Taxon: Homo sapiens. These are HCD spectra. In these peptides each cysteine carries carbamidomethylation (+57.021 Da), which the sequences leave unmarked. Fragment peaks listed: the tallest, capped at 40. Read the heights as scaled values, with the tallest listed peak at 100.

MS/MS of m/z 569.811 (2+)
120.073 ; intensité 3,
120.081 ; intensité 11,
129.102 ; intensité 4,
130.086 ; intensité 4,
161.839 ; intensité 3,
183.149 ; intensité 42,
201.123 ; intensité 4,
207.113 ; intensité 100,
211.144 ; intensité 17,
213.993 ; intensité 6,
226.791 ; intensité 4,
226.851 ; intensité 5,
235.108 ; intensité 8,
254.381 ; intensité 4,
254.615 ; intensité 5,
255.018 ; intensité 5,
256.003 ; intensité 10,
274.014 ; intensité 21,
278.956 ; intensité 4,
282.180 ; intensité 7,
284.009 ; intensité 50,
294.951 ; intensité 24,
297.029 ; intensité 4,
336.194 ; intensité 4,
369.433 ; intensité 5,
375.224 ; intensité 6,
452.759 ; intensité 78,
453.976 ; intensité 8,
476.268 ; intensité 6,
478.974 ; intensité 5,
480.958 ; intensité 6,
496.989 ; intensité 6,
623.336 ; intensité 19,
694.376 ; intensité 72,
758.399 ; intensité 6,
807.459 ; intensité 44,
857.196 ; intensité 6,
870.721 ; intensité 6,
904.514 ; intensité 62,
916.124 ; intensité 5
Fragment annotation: y3 +VEK (375.224); y4 +T (476.268); y5 +F (623.336); y6 +A (694.376); y7 +L (807.459); y8 +P (904.514); y8(2+) (452.759); b2 +SF (235.108); y1-H2O (129.102); y1-NH3 (130.086); a2 (207.113); int(PL-CO) (183.149); int(TV) (201.123); int(PL) (211.144); int(PLA) (282.180); Imm-F (120.081)
Match: SFPLAFTVEK
Reliability: 99%
Elemental formula: C55H83N11O15 | Theoretical neutral mass: 1137.6070 Da | Intensity explained: 70% | Protein match: T-cell surface glycoprotein CD4 (CD4, P01730) | Residues: 222-231 | Species: Homo sapiens